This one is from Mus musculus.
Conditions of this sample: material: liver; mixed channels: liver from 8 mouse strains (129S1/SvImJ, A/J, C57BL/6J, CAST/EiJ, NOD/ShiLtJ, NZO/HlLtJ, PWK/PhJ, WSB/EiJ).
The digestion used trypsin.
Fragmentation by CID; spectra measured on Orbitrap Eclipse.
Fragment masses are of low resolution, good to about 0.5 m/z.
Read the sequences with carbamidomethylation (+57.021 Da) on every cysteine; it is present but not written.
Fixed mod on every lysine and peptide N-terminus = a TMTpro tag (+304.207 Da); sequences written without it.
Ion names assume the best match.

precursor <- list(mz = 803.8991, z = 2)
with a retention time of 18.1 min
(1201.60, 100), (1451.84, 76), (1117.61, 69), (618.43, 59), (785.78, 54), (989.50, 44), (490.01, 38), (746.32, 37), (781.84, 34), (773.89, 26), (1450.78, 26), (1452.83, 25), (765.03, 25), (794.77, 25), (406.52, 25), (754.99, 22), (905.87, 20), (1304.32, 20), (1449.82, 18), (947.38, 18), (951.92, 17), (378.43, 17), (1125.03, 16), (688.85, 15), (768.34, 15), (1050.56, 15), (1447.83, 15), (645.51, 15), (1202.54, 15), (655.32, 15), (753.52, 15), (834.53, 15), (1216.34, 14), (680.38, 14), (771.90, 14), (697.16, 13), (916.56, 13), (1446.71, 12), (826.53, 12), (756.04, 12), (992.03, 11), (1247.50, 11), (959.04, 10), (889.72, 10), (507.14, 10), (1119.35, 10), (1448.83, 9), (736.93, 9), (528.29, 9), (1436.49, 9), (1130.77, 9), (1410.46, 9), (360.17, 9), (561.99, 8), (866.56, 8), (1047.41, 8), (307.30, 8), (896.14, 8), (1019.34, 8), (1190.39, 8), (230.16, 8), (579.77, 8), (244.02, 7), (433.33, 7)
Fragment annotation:
a1 or y7-H2O^2: 378.43
b3: 618.43
precursor-H2O^2: 794.77
b5: 834.53
y9: 989.50
b8: 1117.61
y11: 1201.60
y11 isotope: 1202.54
Sequences that fit:
1. TPDSEAPDVESR 0.95
Intensity explained: 27%
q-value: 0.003
From protein: Protein phosphatase 1 regulatory subunit 21 (Ppp1r21, Q3TDD9)
Precursor neutral mass: 1605.784 Da